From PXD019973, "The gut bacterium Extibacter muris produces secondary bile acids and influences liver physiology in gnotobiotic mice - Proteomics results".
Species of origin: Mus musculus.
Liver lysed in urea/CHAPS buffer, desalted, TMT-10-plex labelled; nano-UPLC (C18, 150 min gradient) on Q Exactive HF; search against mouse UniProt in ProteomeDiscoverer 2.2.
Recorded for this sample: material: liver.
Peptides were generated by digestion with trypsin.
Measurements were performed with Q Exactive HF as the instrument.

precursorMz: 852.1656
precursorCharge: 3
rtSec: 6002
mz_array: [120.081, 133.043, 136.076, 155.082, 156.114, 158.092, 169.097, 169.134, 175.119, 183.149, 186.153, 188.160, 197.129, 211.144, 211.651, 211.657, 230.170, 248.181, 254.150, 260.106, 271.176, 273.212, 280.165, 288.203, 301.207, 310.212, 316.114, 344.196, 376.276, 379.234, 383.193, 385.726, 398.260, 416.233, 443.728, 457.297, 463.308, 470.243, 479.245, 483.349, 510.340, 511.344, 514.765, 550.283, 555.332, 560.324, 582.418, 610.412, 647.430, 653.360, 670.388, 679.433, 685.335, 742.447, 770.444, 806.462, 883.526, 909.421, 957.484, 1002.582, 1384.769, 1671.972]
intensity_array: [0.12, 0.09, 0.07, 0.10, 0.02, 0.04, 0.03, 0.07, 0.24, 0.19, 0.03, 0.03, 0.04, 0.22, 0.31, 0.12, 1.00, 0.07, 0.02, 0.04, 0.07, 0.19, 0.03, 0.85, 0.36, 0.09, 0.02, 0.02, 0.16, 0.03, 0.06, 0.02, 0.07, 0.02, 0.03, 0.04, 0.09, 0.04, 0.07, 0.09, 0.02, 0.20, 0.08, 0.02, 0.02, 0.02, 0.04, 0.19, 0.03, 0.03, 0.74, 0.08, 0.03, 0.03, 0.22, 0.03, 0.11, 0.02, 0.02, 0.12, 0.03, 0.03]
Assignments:
y1 +R: 175.119
y2 +L: 288.203
y6: 670.388
y13: 1671.972
b1 +[TMT6plex]-A: 301.207
b2 +P: 398.260
b3 +L: 511.344
b4 +V: 610.412
b5 +C[Carbamidomethyl]: 770.444
b6 +L: 883.526
y1-NH3: 158.092
y2-NH3: 271.176
y6-NH3: 653.360
a1: 273.212
a3: 483.349
a4: 582.418
a5: 742.447
internal PG: 155.082
internal PV-CO: 169.134
internal PL-CO: 183.149
internal PV: 197.129
internal PL: 211.144
internal VC[Carbamidomethyl]: 260.106
internal PLV: 310.212
internal PVF: 344.196
internal DPGL: 383.193
internal PLVC[Carbamidomethyl]: 470.243
internal SK[TMT6plex]D: 560.324
F immonium: 120.081
C(cam) immonium: 133.043
tag ion: 230.170
Interpretation: [TMT6plex]-APLVC[Carbamidomethyl]LPVFVSK[TMT6plex]DPGLDLR
Posterior probability: 0.99
Chemical formula: C112[13C]8H198N26[15N]2O30S | Calculated monoisotopic mass: 2553.4758 Da | Mass error: -0.3 ppm | Share of listed intensity explained: 76% | Bond coverage: 9 of 18 | Precursor neutral mass: 2553.475 Da | Stretches of unproven order: P7-D13, P14-D17